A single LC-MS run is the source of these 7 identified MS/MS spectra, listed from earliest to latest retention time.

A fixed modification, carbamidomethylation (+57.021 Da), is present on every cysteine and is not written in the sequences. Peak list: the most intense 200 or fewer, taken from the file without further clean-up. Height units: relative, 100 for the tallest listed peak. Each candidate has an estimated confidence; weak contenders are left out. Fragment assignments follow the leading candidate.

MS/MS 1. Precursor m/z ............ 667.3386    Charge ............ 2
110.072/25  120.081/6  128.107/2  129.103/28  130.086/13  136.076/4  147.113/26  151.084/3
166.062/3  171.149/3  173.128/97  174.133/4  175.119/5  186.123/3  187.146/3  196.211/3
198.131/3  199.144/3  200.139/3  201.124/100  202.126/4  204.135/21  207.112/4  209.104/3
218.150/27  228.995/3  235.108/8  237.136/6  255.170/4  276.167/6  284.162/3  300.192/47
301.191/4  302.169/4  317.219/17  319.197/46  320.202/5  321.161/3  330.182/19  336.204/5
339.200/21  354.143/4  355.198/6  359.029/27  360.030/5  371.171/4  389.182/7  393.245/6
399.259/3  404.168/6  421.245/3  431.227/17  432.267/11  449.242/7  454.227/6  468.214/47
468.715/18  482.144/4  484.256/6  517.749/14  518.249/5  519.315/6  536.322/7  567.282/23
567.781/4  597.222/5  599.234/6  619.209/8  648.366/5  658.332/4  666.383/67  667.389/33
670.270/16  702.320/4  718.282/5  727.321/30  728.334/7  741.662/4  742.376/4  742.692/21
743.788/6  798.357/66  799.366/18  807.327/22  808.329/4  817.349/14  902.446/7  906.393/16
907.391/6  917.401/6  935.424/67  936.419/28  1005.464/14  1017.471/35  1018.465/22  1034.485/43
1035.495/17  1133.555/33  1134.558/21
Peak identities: 147.113 -> y1, 204.135 -> y2, 317.219 -> y3, 454.227 -> y4, 727.321 -> y7, 798.357 -> y8, 935.424 -> y9, 468.214 -> y9^2+, 1034.485 -> y10, 517.749 -> y10^2+, 1133.555 -> y11, 567.282 -> y11^2+, 201.124 -> b2, 300.192 -> b3, 399.259 -> b4, 536.322 -> b5, 1017.471 -> b10, 129.103 -> y1-18, 130.086 -> y1-17, 186.123 -> y2-18, 917.401 -> y9-18, 173.128 -> a2, 658.332 -> p-18^2+, 171.149 -> internal VV-28, 199.144 -> internal VV, 209.104 -> internal HA, 237.136 -> internal VH, 336.204 -> internal VVH, 110.072 -> imm. H, 174.133 -> a2 iso1, 202.126 -> b2 iso1, 468.715 -> y9^2+ iso1, 518.249 -> y10^2+ iso1, 567.781 -> y11^2+ iso1, 799.366 -> y8 iso1, 936.419 -> y9 iso1, 1035.495 -> y10 iso1, 1134.558 -> y11 iso1
Putative peptide: TVVVHAGTDDLGK + a sodium ion in place of a proton (+21.982 Da) (site open) (prob. 90%)

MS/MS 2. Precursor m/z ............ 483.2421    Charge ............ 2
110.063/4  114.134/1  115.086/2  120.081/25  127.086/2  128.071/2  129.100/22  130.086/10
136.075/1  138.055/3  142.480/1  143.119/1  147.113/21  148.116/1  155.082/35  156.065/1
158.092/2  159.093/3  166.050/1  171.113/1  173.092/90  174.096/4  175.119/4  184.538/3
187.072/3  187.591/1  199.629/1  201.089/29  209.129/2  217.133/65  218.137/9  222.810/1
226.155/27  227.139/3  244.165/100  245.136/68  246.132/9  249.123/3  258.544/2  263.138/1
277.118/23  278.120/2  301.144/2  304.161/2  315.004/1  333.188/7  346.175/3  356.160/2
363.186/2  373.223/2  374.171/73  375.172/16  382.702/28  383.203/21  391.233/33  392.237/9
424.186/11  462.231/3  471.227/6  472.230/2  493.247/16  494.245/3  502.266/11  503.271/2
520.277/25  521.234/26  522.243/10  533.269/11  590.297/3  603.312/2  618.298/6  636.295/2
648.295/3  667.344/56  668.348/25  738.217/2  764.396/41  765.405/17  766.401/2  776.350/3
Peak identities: 147.113 -> y1, 244.165 -> y2, 391.233 -> y3, 520.277 -> y4, 667.344 -> y5, 764.396 -> y6, 382.702 -> y6^2+, 201.089 -> b2, 130.086 -> y1-17, 226.155 -> y2-18, 227.139 -> y2-17, 373.223 -> y3-18, 502.266 -> y4-18, 173.092 -> a2, 249.123 -> internal FE-28, 277.118 -> internal FE, 356.160 -> internal EPF-18, 374.171 -> internal EPF, 424.186 -> internal FEF, 120.081 -> imm. F, 148.116 -> y1 iso1, 174.096 -> a2 iso1, 278.120 -> internal FE iso1, 375.172 -> internal EPF iso1, 383.203 -> y6^2+ iso1, 392.237 -> y3 iso1, 503.271 -> y4-18 iso1, 668.348 -> y5 iso1, 765.405 -> y6 iso1, 766.401 -> y6 iso2
Putative peptide: AEPFEFPK isolated at M+1 (prob. 99%)

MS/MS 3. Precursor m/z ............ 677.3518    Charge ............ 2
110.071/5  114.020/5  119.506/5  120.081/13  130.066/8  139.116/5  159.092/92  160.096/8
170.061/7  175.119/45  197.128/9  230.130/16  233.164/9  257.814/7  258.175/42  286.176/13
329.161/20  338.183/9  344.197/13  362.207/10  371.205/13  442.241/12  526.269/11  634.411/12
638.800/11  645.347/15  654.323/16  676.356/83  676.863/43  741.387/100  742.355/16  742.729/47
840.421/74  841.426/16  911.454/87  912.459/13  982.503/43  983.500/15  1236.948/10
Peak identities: 175.119 -> y1, 338.183 -> y2, 526.269 -> y4, 654.323 -> y6, 840.421 -> y8, 911.454 -> y9, 982.503 -> y10, 371.205 -> b3, 442.241 -> b4, 329.161 -> internal AWA, 159.092 -> imm. W, 160.096 -> imm. W iso1, 841.426 -> y8 iso1, 912.459 -> y9 iso1, 983.500 -> y10 iso1
Putative peptide: LAWAAVSGASTYR isolated at M+1 (prob. 99%)

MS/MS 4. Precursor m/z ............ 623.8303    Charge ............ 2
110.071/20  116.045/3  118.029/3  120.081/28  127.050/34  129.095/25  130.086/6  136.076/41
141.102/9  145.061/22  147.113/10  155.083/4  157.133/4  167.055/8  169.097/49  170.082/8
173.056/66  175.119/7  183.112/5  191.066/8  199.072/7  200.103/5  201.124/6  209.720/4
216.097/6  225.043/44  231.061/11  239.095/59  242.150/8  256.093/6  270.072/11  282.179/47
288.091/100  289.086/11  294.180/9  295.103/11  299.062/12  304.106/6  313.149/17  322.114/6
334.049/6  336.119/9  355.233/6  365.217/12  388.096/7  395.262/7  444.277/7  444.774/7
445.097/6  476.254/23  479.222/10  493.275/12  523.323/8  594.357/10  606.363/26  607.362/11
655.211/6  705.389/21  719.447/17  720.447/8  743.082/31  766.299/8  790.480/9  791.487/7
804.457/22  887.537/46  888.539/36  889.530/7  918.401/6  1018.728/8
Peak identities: 147.113 -> y1, 294.180 -> y2, 365.217 -> y3, 493.275 -> y4, 606.363 -> y5, 719.447 -> y6, 790.480 -> y7, 887.537 -> y8, 444.277 -> y8^2+, 173.056 -> b2, 130.086 -> y1-17, 476.254 -> y4-17, 270.072 -> b3-18, 145.061 -> a2, 282.179 -> internal PAI, 355.233 -> internal ILQ, 395.262 -> internal PAIL, 523.323 -> internal PAILQ, 594.357 -> internal PAILQA, 120.081 -> imm. F, 607.362 -> y5 iso1, 720.447 -> y6 iso1, 791.487 -> y7 iso1, 888.539 -> y8 iso1
Putative peptide: GDDAPAILQAFK isolated at M+1 (prob. 99%)

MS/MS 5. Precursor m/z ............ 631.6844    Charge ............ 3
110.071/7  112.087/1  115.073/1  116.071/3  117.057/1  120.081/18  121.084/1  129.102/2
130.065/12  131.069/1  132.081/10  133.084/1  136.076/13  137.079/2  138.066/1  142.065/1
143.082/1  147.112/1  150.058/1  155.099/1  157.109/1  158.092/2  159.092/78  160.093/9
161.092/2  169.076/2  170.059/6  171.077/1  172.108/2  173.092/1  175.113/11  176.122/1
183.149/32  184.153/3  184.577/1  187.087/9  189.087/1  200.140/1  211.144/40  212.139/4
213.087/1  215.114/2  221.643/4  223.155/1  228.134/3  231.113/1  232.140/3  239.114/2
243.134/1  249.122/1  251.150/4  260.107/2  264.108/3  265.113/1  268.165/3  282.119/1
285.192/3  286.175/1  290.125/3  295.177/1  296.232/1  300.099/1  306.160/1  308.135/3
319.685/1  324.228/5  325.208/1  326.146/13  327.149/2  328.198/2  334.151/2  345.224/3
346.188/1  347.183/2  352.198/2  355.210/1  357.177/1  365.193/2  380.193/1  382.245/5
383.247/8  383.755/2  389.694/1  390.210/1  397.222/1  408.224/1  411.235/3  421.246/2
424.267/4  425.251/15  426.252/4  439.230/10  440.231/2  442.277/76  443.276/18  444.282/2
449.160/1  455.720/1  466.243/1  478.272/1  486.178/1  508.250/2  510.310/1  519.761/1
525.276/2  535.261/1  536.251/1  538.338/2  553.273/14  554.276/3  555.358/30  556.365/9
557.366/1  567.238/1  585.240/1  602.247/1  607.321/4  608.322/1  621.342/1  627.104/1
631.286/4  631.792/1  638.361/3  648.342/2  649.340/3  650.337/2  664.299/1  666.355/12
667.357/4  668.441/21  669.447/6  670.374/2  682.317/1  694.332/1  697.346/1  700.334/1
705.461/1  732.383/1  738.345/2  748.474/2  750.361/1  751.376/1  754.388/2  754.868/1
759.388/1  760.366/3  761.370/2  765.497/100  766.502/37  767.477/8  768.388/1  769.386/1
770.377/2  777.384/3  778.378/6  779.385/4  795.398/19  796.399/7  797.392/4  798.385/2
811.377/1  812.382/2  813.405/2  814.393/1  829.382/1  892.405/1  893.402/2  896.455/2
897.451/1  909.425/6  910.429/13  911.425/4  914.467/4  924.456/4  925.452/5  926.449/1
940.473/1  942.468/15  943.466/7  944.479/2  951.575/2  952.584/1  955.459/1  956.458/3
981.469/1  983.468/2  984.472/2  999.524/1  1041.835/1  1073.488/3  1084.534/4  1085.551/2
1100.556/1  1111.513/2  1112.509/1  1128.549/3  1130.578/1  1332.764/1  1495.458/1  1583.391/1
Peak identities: 232.140 -> y2, 345.224 -> y3, 442.277 -> y4, 221.643 -> y4^2+, 555.358 -> y5, 668.441 -> y6, 765.497 -> y7, 951.575 -> y8, 189.087 -> b2, 326.146 -> b3, 439.230 -> b4, 553.273 -> b5, 666.355 -> b6, 795.398 -> b7, 942.468 -> b8, 1128.549 -> b9, 157.109 -> y1-18, 158.092 -> y1-17, 215.114 -> y2-17, 328.198 -> y3-17, 424.267 -> y4-18, 425.251 -> y4-17, 538.338 -> y5-17, 748.474 -> y7-17, 171.077 -> b2-18, 308.135 -> b3-18, 535.261 -> b5-18, 536.251 -> b5-17, 648.342 -> b6-18, 777.384 -> b7-18, 778.378 -> b7-17, 389.694 -> b7-17^2+, 924.456 -> b8-18, 1111.513 -> b9-17, 161.092 -> a2, 411.235 -> a4, 525.276 -> a5, 638.361 -> a6, 914.467 -> a8, 1100.556 -> a9, 183.149 -> internal PL-28, 200.140 -> internal LN-28, 211.144 -> internal PL, 223.155 -> internal HL-28, 228.134 -> internal LN, 239.114 -> internal TH, 243.134 -> internal LE, 251.150 -> internal HL, 268.165 -> internal PLG, 306.160 -> internal FW-28, 324.228 -> internal PLI, 334.151 -> internal FW, 352.198 -> internal THL, 357.177 -> internal NLE, 365.193 -> internal HLN, 397.222 -> internal WPL, 466.243 -> internal THLN, 510.310 -> internal WPLI, 110.071 -> imm. H, 112.087 -> imm. R-17, 120.081 -> imm. F, 159.092 -> imm. W, 121.084 -> imm. F iso1, 160.093 -> imm. W iso1, 184.153 -> internal PL-28 iso1, 327.149 -> b3 iso1, 426.252 -> y4-17 iso1, 440.231 -> b4 iso1, 443.276 -> y4 iso1, 444.282 -> y4 iso2, 554.276 -> b5 iso1, 556.365 -> y5 iso1, 557.366 -> y5 iso2, 667.357 -> b6 iso1, 669.447 -> y6 iso1, 766.502 -> y7 iso1, 779.385 -> b7-17 iso1, 796.399 -> b7 iso1, 943.466 -> b8 iso1, 952.584 -> y8 iso1, 1112.509 -> b9-17 iso1
Putative peptide: STHLNLEFWPLIPLGR (prob. 99%)

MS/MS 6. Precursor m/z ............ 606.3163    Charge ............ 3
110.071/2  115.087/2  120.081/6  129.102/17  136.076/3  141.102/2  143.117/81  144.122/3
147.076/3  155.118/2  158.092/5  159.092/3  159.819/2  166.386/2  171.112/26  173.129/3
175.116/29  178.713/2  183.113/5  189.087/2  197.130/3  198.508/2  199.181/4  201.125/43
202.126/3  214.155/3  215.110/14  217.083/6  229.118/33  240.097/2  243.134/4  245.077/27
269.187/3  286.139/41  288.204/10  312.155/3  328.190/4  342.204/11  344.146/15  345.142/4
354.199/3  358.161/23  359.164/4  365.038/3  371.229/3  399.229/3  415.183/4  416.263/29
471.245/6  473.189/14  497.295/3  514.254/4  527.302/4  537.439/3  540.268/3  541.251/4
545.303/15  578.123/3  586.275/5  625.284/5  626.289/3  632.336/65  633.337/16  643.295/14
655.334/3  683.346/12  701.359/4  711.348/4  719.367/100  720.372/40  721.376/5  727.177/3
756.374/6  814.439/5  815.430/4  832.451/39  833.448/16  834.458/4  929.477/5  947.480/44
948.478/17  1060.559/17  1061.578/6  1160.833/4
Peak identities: 175.116 -> y1, 288.204 -> y2, 416.263 -> y3, 545.303 -> y4, 632.336 -> y5, 719.367 -> y6, 832.451 -> y7, 947.480 -> y8, 1060.559 -> y9, 171.112 -> b2, 286.139 -> b3, 399.229 -> b4, 514.254 -> b5, 643.295 -> b6, 756.374 -> b7, 158.092 -> y1-17, 527.302 -> y4-18, 701.359 -> y6-18, 814.439 -> y7-18, 815.430 -> y7-17, 929.477 -> y8-18, 625.284 -> b6-18, 143.117 -> a2, 371.229 -> a4, 173.129 -> internal LS-28, 183.113 -> internal LS-18, 189.087 -> internal SE-28, 201.125 -> internal LS, 217.083 -> internal SE, 229.118 -> internal ID, 243.134 -> internal EL, 245.077 -> internal DE, 342.204 -> internal IDL, 344.146 -> internal DLD, 345.142 -> internal SEQ, 358.161 -> internal LDE, 471.245 -> internal LDEL, 473.189 -> internal DLDE, 144.122 -> a2 iso1, 202.126 -> internal LS iso1, 359.164 -> internal LDE iso1, 626.289 -> b6-18 iso1, 633.337 -> y5 iso1, 720.372 -> y6 iso1, 721.376 -> y6 iso2, 833.448 -> y7 iso1, 834.458 -> y7 iso2, 948.478 -> y8 iso1
Putative peptide: GIDLDELLDLSSEQLR isolated at M+1 (prob. 99%)

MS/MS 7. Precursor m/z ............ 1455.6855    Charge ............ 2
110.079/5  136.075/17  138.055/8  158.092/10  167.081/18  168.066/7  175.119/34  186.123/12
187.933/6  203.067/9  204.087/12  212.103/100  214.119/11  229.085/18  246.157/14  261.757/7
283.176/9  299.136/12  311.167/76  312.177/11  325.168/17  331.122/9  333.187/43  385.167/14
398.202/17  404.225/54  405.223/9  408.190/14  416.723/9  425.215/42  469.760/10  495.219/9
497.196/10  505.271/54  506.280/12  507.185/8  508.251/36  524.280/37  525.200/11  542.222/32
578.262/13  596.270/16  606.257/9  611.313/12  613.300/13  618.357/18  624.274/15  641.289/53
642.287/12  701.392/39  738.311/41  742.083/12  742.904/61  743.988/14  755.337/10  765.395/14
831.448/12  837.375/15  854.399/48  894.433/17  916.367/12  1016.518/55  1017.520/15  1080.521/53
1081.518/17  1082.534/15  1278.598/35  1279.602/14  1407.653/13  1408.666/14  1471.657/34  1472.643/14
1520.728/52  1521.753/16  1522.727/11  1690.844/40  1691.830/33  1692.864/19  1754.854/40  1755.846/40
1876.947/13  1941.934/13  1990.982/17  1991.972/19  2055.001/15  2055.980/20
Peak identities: 175.119 -> y1, 246.157 -> y2, 333.187 -> y3, 404.225 -> y4, 505.271 -> y5, 618.357 -> y6, 765.395 -> y7, 894.433 -> y8, 1080.521 -> y9, 1471.657 -> y12, 1754.854 -> y15, 2055.001 -> y17, 331.122 -> b4, 542.222 -> b6, 641.289 -> b7, 755.337 -> b8, 854.399 -> b9, 158.092 -> y1-17, 701.392 -> y7-64, 1016.518 -> y9-64, 1407.653 -> y12-64, 1690.844 -> y15-64, 1990.982 -> y17-64, 525.200 -> b6-17, 624.274 -> b7-17, 738.311 -> b8-17, 837.375 -> b9-17, 299.136 -> internal SPN, 398.202 -> internal SPNV, 425.215 -> internal PNVN, 642.287 -> b7 iso1, 1017.520 -> y9-64 iso1, 1081.518 -> y9 iso1, 1408.666 -> y12-64 iso1, 1755.846 -> y15 iso1, 1991.972 -> y17-64 iso1
Putative peptide: AGDSPNVNVNWGILEFDWEM[Oxidation]LTASAR isolated at M+2 (prob. 99%)

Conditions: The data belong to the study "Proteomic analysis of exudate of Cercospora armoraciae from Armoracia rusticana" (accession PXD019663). Source species: Cercospora armoraciae. Proteolysis: trypsin. Data acquired on Orbitrap Fusion Lumos.